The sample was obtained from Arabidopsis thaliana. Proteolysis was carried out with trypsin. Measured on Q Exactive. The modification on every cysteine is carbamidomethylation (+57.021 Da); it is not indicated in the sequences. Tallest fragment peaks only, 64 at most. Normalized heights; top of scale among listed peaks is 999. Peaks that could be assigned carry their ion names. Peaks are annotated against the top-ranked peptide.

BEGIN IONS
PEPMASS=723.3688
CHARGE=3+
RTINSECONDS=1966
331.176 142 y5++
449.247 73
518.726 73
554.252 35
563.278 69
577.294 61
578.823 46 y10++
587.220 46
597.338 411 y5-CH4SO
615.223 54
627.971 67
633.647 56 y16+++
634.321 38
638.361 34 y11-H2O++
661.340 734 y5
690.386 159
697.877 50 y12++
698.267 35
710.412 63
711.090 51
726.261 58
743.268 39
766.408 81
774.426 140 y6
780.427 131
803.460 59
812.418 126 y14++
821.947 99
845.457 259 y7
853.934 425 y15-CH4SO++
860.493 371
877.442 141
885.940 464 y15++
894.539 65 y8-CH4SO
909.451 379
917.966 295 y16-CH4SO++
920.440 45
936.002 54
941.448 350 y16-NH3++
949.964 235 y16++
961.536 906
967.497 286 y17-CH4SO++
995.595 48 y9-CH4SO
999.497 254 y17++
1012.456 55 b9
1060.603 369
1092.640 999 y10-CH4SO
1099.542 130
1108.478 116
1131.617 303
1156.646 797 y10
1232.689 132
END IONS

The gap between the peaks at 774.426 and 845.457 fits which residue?
gap=71.031; residue=alanine (A); residue mass=71.037

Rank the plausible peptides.
1. VAVQM(+15.99)NDTHPTLAIPELM(+15.99)R - 99%